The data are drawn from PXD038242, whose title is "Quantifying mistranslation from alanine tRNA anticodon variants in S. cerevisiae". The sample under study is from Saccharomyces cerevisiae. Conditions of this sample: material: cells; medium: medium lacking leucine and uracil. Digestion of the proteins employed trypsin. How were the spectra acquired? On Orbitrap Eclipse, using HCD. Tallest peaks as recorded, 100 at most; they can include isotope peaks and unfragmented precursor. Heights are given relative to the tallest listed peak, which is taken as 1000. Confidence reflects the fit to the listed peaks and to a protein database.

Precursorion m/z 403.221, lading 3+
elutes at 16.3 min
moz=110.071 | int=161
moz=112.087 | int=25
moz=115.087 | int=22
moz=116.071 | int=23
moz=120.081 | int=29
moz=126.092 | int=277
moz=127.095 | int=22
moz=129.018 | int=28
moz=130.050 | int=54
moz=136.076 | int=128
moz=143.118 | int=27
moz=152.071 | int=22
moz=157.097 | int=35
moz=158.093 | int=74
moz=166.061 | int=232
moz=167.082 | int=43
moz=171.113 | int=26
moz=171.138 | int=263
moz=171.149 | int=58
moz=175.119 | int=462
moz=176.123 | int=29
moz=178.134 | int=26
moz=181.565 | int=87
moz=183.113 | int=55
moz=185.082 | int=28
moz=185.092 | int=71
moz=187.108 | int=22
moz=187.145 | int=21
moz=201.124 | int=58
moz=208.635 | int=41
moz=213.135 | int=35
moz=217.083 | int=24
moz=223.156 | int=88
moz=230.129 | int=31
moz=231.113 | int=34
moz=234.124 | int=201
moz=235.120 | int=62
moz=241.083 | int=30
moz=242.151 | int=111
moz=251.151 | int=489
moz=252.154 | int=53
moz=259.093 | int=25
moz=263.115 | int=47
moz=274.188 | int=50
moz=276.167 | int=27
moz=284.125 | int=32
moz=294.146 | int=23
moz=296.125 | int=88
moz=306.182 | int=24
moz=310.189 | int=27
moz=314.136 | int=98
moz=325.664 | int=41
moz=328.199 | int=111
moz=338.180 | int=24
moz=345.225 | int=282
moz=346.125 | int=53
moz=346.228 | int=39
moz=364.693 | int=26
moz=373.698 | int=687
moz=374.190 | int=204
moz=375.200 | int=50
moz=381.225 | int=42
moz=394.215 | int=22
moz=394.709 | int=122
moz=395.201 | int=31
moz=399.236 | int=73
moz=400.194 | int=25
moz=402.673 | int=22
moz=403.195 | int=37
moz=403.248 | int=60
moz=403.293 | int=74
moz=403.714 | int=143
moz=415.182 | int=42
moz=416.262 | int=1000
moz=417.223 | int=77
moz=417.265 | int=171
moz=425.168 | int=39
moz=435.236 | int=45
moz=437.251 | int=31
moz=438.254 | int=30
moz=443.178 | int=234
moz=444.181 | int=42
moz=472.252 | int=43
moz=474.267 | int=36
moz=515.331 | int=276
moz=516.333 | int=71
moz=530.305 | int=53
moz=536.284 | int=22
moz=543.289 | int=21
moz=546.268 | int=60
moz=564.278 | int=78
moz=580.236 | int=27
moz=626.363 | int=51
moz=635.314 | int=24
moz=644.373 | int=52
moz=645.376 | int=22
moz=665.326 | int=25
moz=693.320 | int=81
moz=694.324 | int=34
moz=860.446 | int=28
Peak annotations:
175.12,y1 +R
345.23,y2 +K(ac)
416.26,y3 +A
208.64,y3^2
515.33,y4 +V
644.37,y5 +E
860.45,y7 +SE
251.15,b2 +IH
435.24,b4 +PS
564.28,b5 +E
693.32,b6 +E
158.09,y1-NH3
328.20,y2-NH3
399.24,y3-NH3
626.36,y5-H2O
417.22,b4-H2O
546.27,b5-H2O
223.16,a2
536.28,a5
665.33,a6
157.10,int PS-CO
167.08,int PS-H2O
171.11,int VA
185.09,int PS
217.08,int SE
235.12,int HP
241.08,int EE-H2O
242.15,int AK(ac)
259.09,int EE
296.13,int PSE-H2O
314.14,int PSE
346.13,int SEE
443.18,int PSEE
110.07,imm(H)
112.09,imm(R-NH3)
126.09,imm(K(ac)-NH3)
143.12,imm(K(ac))
127.10,imm(K(ac)-NH3) 13C
176.12,y1 13C
252.15,b2 13C
346.23,y2 13C
417.27,y3 13C
444.18,int PSEE 13C
516.33,y4 13C
645.38,y5 13C
694.32,b6 13C
First choice: IHPSEEVAK(ac)R (near certain)
Monoisotopic mass: 1206.6357 Da
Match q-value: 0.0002
Species: Saccharomyces cerevisiae
Order not shown by the fragments: I1-H2